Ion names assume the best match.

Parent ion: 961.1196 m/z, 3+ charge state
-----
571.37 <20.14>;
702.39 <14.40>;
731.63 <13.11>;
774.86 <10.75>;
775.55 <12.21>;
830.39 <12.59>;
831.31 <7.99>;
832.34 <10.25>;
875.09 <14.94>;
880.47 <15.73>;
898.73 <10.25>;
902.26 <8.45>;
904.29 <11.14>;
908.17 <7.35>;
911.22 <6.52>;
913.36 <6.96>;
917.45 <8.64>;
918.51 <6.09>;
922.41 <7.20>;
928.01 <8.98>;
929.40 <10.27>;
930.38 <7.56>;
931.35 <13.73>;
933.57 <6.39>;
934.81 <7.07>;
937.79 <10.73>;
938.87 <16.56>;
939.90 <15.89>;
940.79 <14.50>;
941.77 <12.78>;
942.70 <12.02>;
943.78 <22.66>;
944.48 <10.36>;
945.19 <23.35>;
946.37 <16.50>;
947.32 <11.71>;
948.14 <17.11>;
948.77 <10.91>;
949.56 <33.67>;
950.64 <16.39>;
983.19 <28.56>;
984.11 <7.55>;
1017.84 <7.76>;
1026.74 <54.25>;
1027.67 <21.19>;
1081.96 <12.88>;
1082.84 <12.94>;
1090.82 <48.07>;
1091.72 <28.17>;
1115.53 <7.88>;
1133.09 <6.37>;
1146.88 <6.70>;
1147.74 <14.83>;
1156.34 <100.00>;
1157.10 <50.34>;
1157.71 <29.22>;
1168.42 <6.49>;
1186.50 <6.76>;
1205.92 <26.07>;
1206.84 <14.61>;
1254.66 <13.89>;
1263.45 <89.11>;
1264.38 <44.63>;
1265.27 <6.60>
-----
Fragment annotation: 1156.34 y22^2+, 1263.45 y24^2+, 1026.74 y20^2+, 1090.82 y21^2+, 983.19 y19^2+, 1205.92 y23^2+, 571.37 b6, 875.09 y17^2+, 702.39 b7, 731.63 y14^2+, 830.39 b8, 774.86 y15^2+, 917.45 b9, 831.31 b8 13C, 1115.53 b11-H2O, 918.51 b9 13C
Top candidate: GDAIDVMQSSESISGTTNSITDSHTSIK [0.90]
Modified residues: none
Intensity explained: 40%
Bonds covered: 9 of 27
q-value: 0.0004
Order taken from the database: G1-I4, S10-E11, S12-I13, G15-K28

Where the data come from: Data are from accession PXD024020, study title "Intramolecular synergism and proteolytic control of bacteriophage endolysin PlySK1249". The study covers Streptococcus agalactiae FSL S3-026 and Streptococcus dysgalactiae subsp. equisimilis SK1249. The proteins had been digested by trypsin. Expect fragment mass errors of up to 0.5 m/z.